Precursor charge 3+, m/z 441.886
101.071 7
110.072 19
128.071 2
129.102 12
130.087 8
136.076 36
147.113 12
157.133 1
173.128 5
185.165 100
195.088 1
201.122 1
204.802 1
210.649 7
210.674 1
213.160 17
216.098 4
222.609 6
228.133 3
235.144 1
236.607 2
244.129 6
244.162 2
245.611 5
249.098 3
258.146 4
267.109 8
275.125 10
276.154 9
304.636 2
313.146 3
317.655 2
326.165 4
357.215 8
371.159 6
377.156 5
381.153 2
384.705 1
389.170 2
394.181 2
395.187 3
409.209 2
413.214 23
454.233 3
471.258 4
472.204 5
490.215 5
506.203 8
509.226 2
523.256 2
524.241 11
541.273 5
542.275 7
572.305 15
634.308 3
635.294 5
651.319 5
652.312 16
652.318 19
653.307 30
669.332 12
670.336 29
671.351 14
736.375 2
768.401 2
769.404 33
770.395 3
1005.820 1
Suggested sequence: HHNTYVTNLN[Ammonia-loss]K
Reliability: leaning, 65%
Competing matches: HHNTYVTN[Ammonia-loss]LNK (doubtful, 10%); other (doubtful, 25%)
Too few site-determining ions to place the modification firmly.
Precursor neutral mass: 1322.636 Da
Peak labels under the best match: immonium H 110.072; y1-H2O 129.102; y1-NH3 130.087; immonium Y 136.076; y1 147.113; b3++ 195.088; b4-H2O++ 236.607; y2 244.129; b4++ 245.611; b2 275.125; y3 357.215; b3-H2O 371.159; b3 389.170; y7-NH3++ 409.209; y4-NH3 454.233; y4 471.258; b4-H2O 472.204; b4 490.215; y5 572.305

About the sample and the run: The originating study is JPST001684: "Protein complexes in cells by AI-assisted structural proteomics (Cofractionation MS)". Source species: Bacillus subtilis subsp. subtilis str. 168. The sample: strain: 168. The protein sample was treated with trypsin for digestion. Spectra from Q Exactive.